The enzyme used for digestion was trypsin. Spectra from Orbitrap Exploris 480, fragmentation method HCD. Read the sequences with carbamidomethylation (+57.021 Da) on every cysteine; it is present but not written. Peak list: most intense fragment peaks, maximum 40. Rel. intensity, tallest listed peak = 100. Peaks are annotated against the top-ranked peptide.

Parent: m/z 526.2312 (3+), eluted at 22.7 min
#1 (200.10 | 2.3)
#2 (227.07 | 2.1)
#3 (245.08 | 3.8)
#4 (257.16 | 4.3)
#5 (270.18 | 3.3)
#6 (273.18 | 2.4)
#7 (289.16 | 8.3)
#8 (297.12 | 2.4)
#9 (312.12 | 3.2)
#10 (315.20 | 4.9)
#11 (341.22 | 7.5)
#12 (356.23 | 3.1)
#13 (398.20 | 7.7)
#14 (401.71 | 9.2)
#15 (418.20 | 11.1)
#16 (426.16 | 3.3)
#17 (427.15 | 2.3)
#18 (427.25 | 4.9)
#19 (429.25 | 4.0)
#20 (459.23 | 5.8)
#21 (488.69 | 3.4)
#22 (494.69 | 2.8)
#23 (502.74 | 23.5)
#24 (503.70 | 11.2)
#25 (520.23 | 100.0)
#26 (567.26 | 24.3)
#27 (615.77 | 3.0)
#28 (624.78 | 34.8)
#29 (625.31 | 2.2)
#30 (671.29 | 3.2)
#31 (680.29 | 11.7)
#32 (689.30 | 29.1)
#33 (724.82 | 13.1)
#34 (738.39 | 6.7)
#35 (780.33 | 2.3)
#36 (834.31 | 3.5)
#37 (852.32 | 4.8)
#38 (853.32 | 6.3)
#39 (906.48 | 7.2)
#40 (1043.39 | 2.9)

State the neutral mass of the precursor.
Applying (m/z − 1.00728) × 3 yields 1575.672 Da.

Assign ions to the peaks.
520.23 (parent-H2O+++) | 624.78 (y11++) | 689.30 (y12++) | 567.26 (y10++) | 502.74 (y9++) | 724.82 (y13++) | 680.29 (y12-H2O++) | 418.20 (y4) | 401.71 (y7++) | 289.16 (y3) | 459.23 (y8++) | 245.08 (internal-ED) | 426.16 (b4-H2O) | 312.12 (b3-NH3) | 615.77 (y11-H2O++) | 1043.39 (b9-NH3) | 427.15 (b4-NH3) | 200.10 (b2) | 227.07 (internal-ED-H2O)

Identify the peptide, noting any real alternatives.
QAEDESDREVEGGR
Match probability: 0.99